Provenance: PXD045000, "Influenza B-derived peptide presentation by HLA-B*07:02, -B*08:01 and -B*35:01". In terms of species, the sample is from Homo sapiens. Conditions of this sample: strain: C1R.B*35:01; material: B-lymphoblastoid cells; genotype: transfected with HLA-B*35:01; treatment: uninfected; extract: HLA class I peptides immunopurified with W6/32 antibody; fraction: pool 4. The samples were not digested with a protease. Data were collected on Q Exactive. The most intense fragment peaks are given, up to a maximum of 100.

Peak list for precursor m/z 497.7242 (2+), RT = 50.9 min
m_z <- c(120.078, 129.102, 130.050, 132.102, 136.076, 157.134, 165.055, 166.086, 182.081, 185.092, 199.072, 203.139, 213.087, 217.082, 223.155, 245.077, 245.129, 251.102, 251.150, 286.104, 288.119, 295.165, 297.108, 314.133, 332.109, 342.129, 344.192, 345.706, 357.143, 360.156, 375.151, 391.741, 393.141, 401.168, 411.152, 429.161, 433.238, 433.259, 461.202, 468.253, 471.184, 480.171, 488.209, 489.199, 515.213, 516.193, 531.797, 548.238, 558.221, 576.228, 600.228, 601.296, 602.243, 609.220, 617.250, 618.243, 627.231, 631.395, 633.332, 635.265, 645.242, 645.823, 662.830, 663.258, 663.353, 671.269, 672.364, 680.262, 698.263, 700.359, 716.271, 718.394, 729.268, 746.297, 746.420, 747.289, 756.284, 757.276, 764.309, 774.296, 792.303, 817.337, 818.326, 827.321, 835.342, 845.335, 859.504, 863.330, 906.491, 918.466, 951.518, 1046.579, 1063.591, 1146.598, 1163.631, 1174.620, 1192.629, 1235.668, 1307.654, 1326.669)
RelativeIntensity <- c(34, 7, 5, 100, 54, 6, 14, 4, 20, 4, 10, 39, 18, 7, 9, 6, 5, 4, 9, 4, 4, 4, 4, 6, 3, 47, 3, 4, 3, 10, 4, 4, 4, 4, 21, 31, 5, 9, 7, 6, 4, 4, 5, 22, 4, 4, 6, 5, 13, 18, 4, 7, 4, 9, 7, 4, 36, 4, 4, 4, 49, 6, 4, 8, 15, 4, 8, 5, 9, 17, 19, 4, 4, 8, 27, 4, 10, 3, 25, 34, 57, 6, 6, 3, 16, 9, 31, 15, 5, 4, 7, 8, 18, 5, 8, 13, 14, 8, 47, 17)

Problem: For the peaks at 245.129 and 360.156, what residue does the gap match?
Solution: For a gap of 115.027, the match is aspartate (D), with residue mass 115.027.

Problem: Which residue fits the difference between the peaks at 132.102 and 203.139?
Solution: Difference 71.037, in line with alanine (A) (residue mass 71.037).

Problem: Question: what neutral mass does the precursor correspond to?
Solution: 993.434 Da, which is the difference m/z − 1.00728 multiplied by 2.

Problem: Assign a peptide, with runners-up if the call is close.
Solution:
  FPDESSEAL [98%]

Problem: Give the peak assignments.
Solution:
- 132.10: y1
- 792.30: b7
- 645.24: b6-H2O
- 342.13: int PDE
- 203.14: y2
- 120.08: imm F
- 774.30: b7-H2O
- 429.16: int PDES
- 764.31: a7
- 489.20: b4
- 576.23: b5
- 835.34: a8
- 863.33: b8
- 558.22: b5-H2O
- 360.16: b3
- 845.34: b8-H2O
- 663.26: b6
- 461.20: a4
- 548.24: a5
- 245.13: b2
- 288.12: int SEA
- 635.27: a6
- 471.18: b4-H2O
- 375.15: int SSEA
- 516.19: int PDESS
- 332.11: int DES